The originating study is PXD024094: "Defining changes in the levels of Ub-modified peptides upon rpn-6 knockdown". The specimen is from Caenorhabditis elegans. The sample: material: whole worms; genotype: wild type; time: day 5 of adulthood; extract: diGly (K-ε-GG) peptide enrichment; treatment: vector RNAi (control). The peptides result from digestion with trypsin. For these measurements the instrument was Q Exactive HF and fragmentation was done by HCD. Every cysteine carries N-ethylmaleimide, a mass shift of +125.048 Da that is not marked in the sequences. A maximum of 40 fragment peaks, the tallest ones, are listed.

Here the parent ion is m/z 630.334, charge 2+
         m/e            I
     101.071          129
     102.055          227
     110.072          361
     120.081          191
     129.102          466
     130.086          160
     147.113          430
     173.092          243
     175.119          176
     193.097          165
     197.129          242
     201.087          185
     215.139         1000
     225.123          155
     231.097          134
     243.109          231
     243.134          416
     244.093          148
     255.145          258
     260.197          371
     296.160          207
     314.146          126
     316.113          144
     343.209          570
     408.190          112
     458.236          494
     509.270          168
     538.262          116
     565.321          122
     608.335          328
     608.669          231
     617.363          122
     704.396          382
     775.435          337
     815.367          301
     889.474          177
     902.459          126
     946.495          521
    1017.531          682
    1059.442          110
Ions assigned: 215.139 = a2; 1017.531 = y9; 946.495 = y8; 129.102 = y1-H2O; 147.113 = y1; 243.134 = b2; 704.396 = y5; 260.197 = y2; 775.435 = y6; 243.109 = int(AGN); 102.055 = a1; 296.160 = b3-H2O; 889.474 = y7; 509.270 = y9^2+; 130.086 = y1-NH3; 225.123 = b2-H2O; 314.146 = int(AGNA); 617.363 = y4; 538.262 = b6-H2O
Proposed sequence: ELAGNASK[GG]DLK [0.99]
Mods: a diglycine remnant of ubiquitin on K8; Formula: C52H90N16O20; Cleavages seen: 8 of 10; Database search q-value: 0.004; From protein: Histone H2A.V (htz-1, Q27511); Protein positions: 70-80; Species: Caenorhabditis elegans; Precursor neutral mass: 1258.653 Da; Peptide ends: one end was not made by the enzyme